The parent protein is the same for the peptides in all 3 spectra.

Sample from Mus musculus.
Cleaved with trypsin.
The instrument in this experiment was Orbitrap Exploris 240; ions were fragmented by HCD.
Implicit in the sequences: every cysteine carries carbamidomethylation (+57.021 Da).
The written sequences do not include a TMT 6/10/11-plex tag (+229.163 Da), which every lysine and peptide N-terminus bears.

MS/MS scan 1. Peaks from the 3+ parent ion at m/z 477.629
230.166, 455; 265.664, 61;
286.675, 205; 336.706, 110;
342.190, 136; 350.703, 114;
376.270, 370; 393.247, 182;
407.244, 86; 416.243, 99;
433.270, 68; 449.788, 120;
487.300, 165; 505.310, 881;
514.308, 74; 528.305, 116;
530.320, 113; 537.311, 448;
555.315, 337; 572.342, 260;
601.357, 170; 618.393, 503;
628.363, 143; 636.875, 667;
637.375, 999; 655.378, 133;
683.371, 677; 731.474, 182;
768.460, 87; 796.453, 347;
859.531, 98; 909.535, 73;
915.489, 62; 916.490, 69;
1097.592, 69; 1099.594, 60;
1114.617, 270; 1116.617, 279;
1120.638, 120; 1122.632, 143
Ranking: {"WRQLIEK": "high, 99%"}
Ion assignments: 376.27 y1; 505.31 y2; 618.39 y3; 731.47 y4; 859.53 y5; 416.24 b1; 572.34 b2; 286.68 b2^2; 350.70 b3^2; 407.24 b4^2; 528.31 b6^2; 487.30 y2-H2O; 555.32 b2-NH3; 683.37 b3-NH3; 342.19 b3-NH3^2; 796.45 b4-NH3; 909.54 b5-NH3; 230.17 whole tag

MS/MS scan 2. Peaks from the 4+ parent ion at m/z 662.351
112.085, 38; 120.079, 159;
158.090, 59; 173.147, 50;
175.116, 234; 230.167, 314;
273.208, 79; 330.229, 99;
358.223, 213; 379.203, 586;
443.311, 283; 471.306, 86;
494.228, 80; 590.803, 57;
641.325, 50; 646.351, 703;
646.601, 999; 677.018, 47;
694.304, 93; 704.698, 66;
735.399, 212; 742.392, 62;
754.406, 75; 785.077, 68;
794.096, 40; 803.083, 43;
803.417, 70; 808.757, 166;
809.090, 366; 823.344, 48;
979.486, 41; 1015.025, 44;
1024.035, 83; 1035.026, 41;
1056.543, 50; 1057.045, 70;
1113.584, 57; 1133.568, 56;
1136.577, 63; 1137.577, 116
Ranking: {"QIM[Oxidation]GGFKETKEAEDGFR": "high, 99%"}
Ion assignments: 175.12 y1; 379.20 y3; 494.23 y4; 694.30 y6; 823.34 y7; 590.80 y8^2; 641.33 y9^2; 1015.03 y14^2; 677.02 y14^3; 358.22 b1; 471.31 b2; 158.09 y1-NH3; 1136.58 y16-NH3^2; 330.23 a1; 443.31 a2; 646.35 precursor-CH4SO^4; 112.09 Imm-R-NH3; 120.08 Imm-F; 230.17 whole tag; 646.60 precursor-CH4SO^4+i

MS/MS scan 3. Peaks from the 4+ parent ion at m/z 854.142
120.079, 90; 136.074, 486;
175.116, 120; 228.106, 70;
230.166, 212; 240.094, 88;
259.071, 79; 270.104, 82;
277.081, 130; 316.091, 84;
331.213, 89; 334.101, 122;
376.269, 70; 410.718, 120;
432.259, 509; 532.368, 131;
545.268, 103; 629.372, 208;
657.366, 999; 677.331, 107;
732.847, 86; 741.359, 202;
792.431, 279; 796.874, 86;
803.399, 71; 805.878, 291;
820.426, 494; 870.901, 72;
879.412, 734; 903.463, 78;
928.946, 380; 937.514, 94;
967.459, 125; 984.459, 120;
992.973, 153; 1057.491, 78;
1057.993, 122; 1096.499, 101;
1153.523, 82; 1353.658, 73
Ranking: {"TTPQYM[Oxidation]EGM[Oxidation]EQVFEQCQQFEEKR": "high, 99%"}
Ion assignments: 175.12 y1; 532.37 y2; 937.51 y5; 1353.66 y8; 677.33 y8^2; 741.36 y9^2; 805.88 y10^2; 879.41 y11^2; 928.95 y12^2; 992.97 y13^2; 1057.49 y14^2; 331.21 b1; 432.26 b2; 657.37 b4; 820.43 b5; 967.46 b6; 1096.50 b7; 1153.52 b8; 732.85 y9-NH3^2; 796.87 y10-H2O^2; 870.90 y11-NH3^2; 984.46 y13-NH3^2; 803.40 b5-NH3; 903.46 b6-CH4SO; 629.37 a4; 792.43 a5; 259.07 int(M[Oxidation]E-H2O); 277.08 int(M[Oxidation]E); 316.09 int(M[Oxidation]EG-H2O); 334.10 int(M[Oxidation]EG); 120.08 Imm-F; 136.07 Imm-Y; 230.17 whole tag; 1057.99 y14^2+i

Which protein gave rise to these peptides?
Protein kinase C and casein kinase substrate in neurons protein 1 (Pacsin1, Q61644).

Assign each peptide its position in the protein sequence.
WRQLIEK (64-70), QIMGGFKETKEAEDGFR (121-137), TTPQYMEGMEQVFEQCQQFEEKR (216-238).

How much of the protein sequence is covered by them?
The sequence coverage is 47 of 441 residues, equal to 11%.